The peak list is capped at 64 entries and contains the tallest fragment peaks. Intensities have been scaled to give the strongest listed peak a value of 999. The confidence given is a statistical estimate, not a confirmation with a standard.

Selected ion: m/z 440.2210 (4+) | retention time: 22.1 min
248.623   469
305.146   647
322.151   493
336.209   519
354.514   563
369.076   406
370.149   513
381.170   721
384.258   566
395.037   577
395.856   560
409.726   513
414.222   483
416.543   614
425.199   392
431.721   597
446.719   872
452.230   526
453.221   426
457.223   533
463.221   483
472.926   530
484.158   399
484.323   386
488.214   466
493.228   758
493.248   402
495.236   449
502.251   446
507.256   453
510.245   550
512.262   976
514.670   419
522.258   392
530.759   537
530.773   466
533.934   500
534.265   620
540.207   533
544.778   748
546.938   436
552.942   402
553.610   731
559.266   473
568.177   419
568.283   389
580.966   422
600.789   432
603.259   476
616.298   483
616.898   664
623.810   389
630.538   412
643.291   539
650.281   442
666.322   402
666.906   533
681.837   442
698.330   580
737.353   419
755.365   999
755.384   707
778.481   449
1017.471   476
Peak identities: y4 512.26; y5 +W 698.33; y6 +G 755.37; y7++ +H 446.72; y13+++ 533.93; y14+++ +G 552.94; b5 540.21; b9++ 502.25; b10++ +G 530.76; b11++ +W 623.81; b6-H2O 650.28; b9-H2O++ 493.25; b10-NH3++ 522.26; internal-HGW 381.17; y13+++ isotope 534.27
Assignment: TGHEDKVVHGWWGIH
Reliability: 99%
Modified residues: none | Molecular formula: C81H112N24O21 | Monoisotopic mass: 1756.8434 Da | Cleavages seen: 7 of 14 | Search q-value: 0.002 | From protein: Starch-binding domain-containing protein 1 (Stbd1, Q8C7E7) | Observed mass: 1756.855 Da | Residues the ladder does not order: H3-D5, K6-V8, W12-H15

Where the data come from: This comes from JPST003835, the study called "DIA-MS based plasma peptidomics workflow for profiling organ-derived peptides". Sampled organism(s): Mus musculus. Sample details: material: liver; extract: endogenous peptide extract. Digestion protocol: none (no protease). The mass spectrometer was timsTOF HT.